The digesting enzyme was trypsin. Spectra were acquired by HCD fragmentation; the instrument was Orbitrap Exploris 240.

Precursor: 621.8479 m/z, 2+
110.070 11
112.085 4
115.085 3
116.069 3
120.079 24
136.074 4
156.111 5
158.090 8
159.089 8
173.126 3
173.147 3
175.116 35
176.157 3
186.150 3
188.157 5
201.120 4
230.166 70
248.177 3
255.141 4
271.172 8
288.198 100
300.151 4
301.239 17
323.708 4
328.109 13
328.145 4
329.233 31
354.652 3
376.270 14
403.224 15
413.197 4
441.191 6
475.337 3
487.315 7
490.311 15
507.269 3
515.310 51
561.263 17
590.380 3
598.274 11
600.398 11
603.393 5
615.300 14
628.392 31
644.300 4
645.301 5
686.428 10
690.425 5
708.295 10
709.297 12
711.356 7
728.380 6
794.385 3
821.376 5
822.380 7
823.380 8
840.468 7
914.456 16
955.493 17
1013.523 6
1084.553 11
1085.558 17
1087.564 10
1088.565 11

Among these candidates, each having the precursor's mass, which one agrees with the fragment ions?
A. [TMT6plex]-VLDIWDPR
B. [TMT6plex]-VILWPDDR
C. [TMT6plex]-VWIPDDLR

Answer: C

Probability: 99%
Peaks accounted for: y2 (288.198), whole tag (230.166), b2 (515.310), y1 (175.116), b3 (628.392), b1 (329.233), b6 (955.493), a1 (301.239), y7 (914.456), y3 (403.224), y5 (615.300), int PDD (328.109), a3 (600.398), y5-NH3 (598.274), y2-NH3 (271.172), Imm-W (159.089), y1-NH3 (158.090), y6-NH3 (711.356), b5 (840.468), a2 (487.315), y6 (728.380), int IPDD (441.191), Imm-R-NH3 (112.085)
Apparently also in the isolation window: [TMT6plex]-ESDM[Oxidation]IMAFSINK[TMT6plex] (3+), giving y1 (376.270), y2 (490.311), b3 (561.263), y3 (603.393), y4 (690.425), b4 (708.295), b5 (821.376)